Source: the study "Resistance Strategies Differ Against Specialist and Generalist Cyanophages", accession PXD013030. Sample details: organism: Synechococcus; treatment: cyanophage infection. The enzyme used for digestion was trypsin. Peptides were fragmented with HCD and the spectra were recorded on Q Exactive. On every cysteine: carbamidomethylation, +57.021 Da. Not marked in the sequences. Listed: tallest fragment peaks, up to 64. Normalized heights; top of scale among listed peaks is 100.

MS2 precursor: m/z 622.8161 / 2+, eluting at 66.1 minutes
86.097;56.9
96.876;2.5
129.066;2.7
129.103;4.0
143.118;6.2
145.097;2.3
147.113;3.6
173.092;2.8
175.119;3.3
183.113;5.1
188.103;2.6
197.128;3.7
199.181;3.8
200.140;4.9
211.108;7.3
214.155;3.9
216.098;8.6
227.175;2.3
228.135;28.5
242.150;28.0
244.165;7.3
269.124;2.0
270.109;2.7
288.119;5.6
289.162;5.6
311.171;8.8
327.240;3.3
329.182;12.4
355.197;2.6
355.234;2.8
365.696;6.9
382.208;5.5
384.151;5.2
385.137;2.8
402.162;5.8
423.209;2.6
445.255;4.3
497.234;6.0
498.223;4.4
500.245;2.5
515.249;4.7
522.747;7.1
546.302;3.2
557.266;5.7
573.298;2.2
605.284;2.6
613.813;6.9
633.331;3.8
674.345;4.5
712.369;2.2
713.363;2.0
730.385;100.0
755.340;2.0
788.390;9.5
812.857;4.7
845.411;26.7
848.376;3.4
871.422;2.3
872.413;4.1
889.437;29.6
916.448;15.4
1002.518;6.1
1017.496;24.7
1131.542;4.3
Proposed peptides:
1. INTADPSTGVGGR (0.99)
Modified residues: none
Elemental formula: C50H85N17O20
Theoretical neutral mass: 1243.6157 Da
Error: +1.6 ppm
Share of listed intensity explained: 70%
Cleavages seen: 10 of 12
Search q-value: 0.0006
Residues whose order the peaks leave open: G9-V10
Peak identities: imm L/I (86.097), internal TA-CO (145.097), internal TA (173.092), y1 (175.119), internal NT-CO (188.103), a2 (200.140), b2-NH3 (211.108), internal NT (216.098), b2 (228.135), internal TAD-H2O (270.109), internal TAD (288.119), y3 (289.162), b3-H2O (311.171), b3 (329.182), y8++ (365.696), b4-H2O (382.208), internal NTAD (402.162), y9++ (423.209), y5 (445.255), b5-H2O (497.234), b5-NH3 (498.223), y11-H2O++ (500.245), b5 (515.249), y6 (546.302), y12-H2O++ (557.266), precursor-H2O++ (613.813), y7 (633.331), y8-H2O (712.369), y8-NH3 (713.363), y8 (730.385), y9 (845.411), y10 (916.448), y11 (1017.496), y12 (1131.542)